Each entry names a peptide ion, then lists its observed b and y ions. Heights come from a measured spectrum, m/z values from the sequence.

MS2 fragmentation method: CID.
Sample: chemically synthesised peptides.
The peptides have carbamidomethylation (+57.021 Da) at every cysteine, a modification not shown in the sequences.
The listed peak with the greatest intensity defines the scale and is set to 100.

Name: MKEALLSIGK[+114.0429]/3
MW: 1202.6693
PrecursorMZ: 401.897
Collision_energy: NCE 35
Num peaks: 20
216.134 14 y3^2+
260.143 26 b2
261.156 22 y1
287.157 3 b5^2+
316.192 9 y5^2+
318.177 100 y2
343.699 24 b6^2+
372.734 2 y6^2+
387.215 21 b7^2+
389.185 8 b3
431.261 14 y3
443.757 46 b8^2+
460.222 3 b4
472.774 18 y8^2+
518.293 18 y4
536.822 13 y9^2+
573.307 8 b5
631.377 2 y5
686.391 16 b6
773.423 15 b7

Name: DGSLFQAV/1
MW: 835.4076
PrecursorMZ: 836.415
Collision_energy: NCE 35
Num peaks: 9
317.182 6 y3
373.172 4 b4
464.250 8 y4
520.240 14 b5
577.334 4 y5
648.299 47 b6
664.366 3 y6
719.336 100 b7
721.388 2 y7

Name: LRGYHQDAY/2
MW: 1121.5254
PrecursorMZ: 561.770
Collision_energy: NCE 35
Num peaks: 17
182.081 2 y1
253.118 3 y2
270.192 1 b2
314.172 1 b5^2+
378.201 11 b6^2+
427.177 5 y7^2+
435.714 78 b7^2+
471.233 100 b8^2+
490.277 6 b4
496.204 5 y4
505.228 1 y8^2+
627.336 21 b5
633.263 4 y5
755.395 7 b6
853.348 2 y7
870.422 3 b7
941.459 2 b8